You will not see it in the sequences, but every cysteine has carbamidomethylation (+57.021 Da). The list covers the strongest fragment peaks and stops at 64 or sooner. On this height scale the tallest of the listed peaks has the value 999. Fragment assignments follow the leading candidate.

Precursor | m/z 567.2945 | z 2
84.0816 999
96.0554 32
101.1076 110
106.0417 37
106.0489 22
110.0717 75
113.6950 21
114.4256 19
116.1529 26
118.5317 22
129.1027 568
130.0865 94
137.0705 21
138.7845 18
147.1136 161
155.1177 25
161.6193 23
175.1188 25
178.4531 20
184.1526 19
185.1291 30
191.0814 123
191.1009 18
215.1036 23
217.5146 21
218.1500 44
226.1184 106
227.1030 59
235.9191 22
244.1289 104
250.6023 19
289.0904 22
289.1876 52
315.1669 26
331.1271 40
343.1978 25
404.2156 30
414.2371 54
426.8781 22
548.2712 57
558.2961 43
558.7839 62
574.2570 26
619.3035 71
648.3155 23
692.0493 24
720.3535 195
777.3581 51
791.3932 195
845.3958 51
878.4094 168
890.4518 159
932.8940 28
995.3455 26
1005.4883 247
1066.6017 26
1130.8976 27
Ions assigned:
ion	m/z
imm(K-NH3)	84.0816
y1-H2O	129.1027
y11	1005.4883
y8	720.3535
y9	791.3932
y1	147.1136
y10	890.4518
a1	101.1076
b2-H2O	226.1184
b2	244.1289
y1-NH3	130.0865
y7	619.3035
precursor-NH3++	558.7839
b2-NH3	227.1030
y6	548.2712
b4	414.2371
y3	289.1876
b9	845.3958
y2	218.1500
precursor-H2O++	558.2961
int ASGD	331.1271
y4	404.2156
b3	343.1978
int DV	215.1036
Match: KDVATASGDAAK [99%]
Modifications: none
Theoretical neutral mass: 1132.5724 Da
Matched intensity: 76%
Bond coverage: 10 of 11
Protein's organism: Streptomyces rimosus
Order taken from the database: S7-G8

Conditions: The origin of the sample is Streptomyces rimosus subsp. rimosus. Sample details: material: cells. The peptides come from proteins digested with trypsin. These spectra were measured on Q Exactive HF. Charge deconvolution was applied to those fragments whose charge was readable.